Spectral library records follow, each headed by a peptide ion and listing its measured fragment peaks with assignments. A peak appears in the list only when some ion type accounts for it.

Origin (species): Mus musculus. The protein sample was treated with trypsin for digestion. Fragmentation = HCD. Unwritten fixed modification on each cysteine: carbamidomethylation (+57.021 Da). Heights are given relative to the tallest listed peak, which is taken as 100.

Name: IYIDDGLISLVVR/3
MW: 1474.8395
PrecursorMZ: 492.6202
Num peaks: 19
136.075 22 Y immonium
158.092 3 y(1)-NH3
175.119 21 y(1)
249.160 19 a(2)
257.161 8 y(2)-NH3
274.186 11 y(2)
277.155 9 b(2)
286.138 11 DGL internal
288.082 9 DDG internal
356.230 3 y(3)-NH3
373.255 37 y(3)
401.166 16 IDDG internal
486.341 23 y(4)
555.359 4 y(5)-H2O
573.371 100 y(5)
649.317 9 a(6)
659.298 5 b(6)-H2O
677.314 13 b(6)
686.456 20 y(6)
Confidence: 0.99

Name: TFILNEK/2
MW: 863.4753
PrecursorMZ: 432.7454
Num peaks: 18
74.061 21 a(1)
84.045 18 E-H2O immonium
84.081 24 K-NH3 immonium
86.097 100 L/I immonium
87.056 5 N immonium
102.055 9 E immonium
120.081 50 F immonium
129.102 32 y(1)-H2O
130.086 14 y(1)-NH3
147.112 27 y(1)
221.128 99 a(2)
249.124 17 b(2)
258.145 7 y(2)-H2O
276.155 7 y(2)
373.170 6 y(3)-NH3
390.196 17 y(3)
503.281 14 y(4)
616.366 17 y(5)
Confidence: 0.99

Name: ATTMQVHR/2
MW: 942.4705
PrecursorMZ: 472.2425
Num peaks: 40
72.081 5 V immonium
74.061 26 T immonium
84.045 12 Q-NH3 immonium
101.071 10 Q immonium
104.053 13 M immonium
110.071 21 H immonium
112.087 8 R-NH3 immonium
145.097 57 a(2)
155.081 19 b(2)-H2O
157.109 5 y(1)-H2O
158.092 6 y(1)-NH3
173.092 37 b(2)
175.119 100 y(1)
185.092 10 TT-H2O internal
203.102 7 TT internal
205.100 25 TM-CO internal
228.134 8 QV internal
233.095 12 TM internal
256.128 51 b(3)-H2O
260.106 9 MQ internal
261.644 7 y(4)-NH3++
270.156 6 y(4)++
274.140 8 b(3)
294.168 5 y(2)-H2O
295.151 7 y(2)-NH3
312.177 43 y(2)
335.675 19 y(5)++
361.152 5 TMQ internal
377.192 24 y(6)-H2O++
386.200 33 y(6)++
411.246 47 y(3)
427.721 4 y(7)-H2O++
436.722 18 y(7)++
521.291 4 y(4)-H2O
522.277 11 y(4)-NH3
539.304 65 y(4)
614.290 4 b(6)-H2O
670.344 34 y(5)
754.369 6 y(6)-NH3
771.392 38 y(6)
Confidence: 0.99